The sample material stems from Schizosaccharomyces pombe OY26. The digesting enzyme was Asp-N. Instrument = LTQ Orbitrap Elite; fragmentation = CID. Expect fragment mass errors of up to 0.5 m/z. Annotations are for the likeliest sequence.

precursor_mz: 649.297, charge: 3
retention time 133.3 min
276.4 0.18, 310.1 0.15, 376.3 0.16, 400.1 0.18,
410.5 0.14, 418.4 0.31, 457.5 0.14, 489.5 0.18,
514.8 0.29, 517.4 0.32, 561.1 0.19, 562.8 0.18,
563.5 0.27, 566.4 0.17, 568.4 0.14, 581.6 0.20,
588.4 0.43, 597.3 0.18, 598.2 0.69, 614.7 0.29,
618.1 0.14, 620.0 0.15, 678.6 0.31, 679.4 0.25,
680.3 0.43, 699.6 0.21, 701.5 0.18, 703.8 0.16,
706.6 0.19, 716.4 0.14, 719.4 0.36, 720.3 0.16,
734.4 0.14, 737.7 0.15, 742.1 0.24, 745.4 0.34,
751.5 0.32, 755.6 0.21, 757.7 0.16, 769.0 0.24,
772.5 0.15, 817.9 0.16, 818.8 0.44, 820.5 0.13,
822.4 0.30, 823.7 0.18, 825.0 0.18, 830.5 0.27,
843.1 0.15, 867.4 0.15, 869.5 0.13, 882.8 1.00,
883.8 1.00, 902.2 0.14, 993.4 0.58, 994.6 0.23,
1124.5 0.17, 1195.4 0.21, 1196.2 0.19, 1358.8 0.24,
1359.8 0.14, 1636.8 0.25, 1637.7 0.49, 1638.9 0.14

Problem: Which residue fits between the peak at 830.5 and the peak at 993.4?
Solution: Gap of 162.9 observed, consistent with residue mass 163.1 for tyrosine (Y).

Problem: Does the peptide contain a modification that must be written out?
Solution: Nope.

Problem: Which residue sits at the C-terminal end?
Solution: Tyrosine, written Y.

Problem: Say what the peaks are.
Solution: 310.1 is y_2 | 376.3 is y_5²⁺ | 457.5 is y_3 | 562.8 is b_9²⁺ | 588.4 is y_4 or b_5 | 598.2 is b_10²⁺ | 701.5 is b_6 | 734.4 is y_5-NH3 | 737.7 is y_11²⁺ | 745.4 is b_12²⁺ | 751.5 is y_5 | 818.8 is b_13²⁺ | 822.4 is y_6 | 830.5 is b_7 | 867.4 is y_13²⁺ | 882.8 is b_14²⁺ | 993.4 is b_8 | 994.6 is b_8 M+1 | 1124.5 is b_9 | 1358.8 is y_10 or b_11 | 1636.8 is b_13

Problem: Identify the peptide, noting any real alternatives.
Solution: DPFIDLEYMAYMFKY
Conf.: almost certain

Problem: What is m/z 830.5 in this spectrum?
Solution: You are looking at b_7 at m/z 830.5, which corresponds to the first 7 residues (DPFIDLE), charge 1+.

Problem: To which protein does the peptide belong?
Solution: Glyceraldehyde-3-phosphate dehydrogenase 1 (tdh1, P78958), residues 35 to 49.

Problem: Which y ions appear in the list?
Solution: y2, y3, y5, y6, y11 and y13.

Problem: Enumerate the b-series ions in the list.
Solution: b6, b7, b8, b9, b10, b12, b13 and b14.